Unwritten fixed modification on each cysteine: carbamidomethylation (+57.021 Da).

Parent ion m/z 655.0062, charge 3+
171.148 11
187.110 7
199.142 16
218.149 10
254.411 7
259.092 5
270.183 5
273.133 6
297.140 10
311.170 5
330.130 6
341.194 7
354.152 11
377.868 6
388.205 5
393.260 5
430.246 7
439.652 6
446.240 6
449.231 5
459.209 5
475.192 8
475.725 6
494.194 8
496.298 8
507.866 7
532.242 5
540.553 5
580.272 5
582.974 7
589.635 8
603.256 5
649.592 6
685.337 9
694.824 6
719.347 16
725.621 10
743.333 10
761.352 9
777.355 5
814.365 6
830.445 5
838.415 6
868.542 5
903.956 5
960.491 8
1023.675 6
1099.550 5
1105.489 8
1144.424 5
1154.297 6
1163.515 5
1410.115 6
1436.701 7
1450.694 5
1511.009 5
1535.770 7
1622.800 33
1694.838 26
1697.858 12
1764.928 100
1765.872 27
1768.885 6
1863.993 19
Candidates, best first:
- VVAASVDTFLHYAEEIAK (confidence 0.90)
Molecular formula: C90H139N21O28; Precursor mass error: -6.7 ppm; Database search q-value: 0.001; Residues whose order the peaks leave open: D7-I16, A17-K18
Explained peaks: y2 at 218.149, y12 at 1436.701, y13 at 1535.770, y14 at 1622.800, b2 at 199.142, b3 at 270.183, y15-H2O 2+ at 838.415, a2 at 171.148

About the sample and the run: The origin of the sample is Halobacterium salinarum NRC-1. Recorded for this sample: strain: NRC-1; material: cell envelope extract; extract: cell envelope proteins, tryptic digest. The peptides result from digestion with trypsin. Data acquired on maXis.